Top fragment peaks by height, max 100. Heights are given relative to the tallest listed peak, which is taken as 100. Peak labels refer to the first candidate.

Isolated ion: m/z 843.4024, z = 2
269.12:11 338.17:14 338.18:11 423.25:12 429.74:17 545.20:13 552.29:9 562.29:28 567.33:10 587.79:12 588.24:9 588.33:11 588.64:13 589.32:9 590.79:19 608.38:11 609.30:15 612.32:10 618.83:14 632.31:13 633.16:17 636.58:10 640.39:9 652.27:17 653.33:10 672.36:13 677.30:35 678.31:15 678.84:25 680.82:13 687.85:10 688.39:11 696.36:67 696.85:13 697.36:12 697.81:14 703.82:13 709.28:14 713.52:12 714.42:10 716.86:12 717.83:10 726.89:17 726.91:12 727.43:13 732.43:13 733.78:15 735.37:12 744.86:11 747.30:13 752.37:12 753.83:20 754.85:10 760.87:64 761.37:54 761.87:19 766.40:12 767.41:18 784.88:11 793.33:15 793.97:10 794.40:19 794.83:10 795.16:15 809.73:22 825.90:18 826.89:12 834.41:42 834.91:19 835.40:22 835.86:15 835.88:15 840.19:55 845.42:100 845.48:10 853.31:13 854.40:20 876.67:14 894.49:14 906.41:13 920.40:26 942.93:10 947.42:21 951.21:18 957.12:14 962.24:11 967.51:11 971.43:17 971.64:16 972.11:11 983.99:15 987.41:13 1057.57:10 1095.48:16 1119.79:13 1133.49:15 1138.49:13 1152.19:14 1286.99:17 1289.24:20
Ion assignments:
y3: 423.25
b5-NH3: 545.20
y4: 552.29
b5: 562.29
b6: 677.30
b6 iso1: 678.31
b12 2+: 696.36
b13 2+ or y13-H2O 2+: 760.87
y6: 766.40
parent-H2O 2+: 834.41
y7: 894.49
b8: 920.40
Possible peptides:
  FGKNDDDKLTEKEF, very high, 99%
Mods: none | Explained intensity: 20% | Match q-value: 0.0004 | Source protein: Recoverin (RCVRN, P35243) | Observed mass: 1684.790 Da | Order taken from the database: F1-D5, L9-T10, E13-F14

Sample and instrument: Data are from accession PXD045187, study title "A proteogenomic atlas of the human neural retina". The sample was taken from Homo sapiens. Recorded for this sample: material: neural retina; clinical group: healthy (no visual impairment). Cleavage enzyme: chymotrypsin. MS used: timsTOF Pro 2. MS2 resolution: low (0.5 m/z tolerance).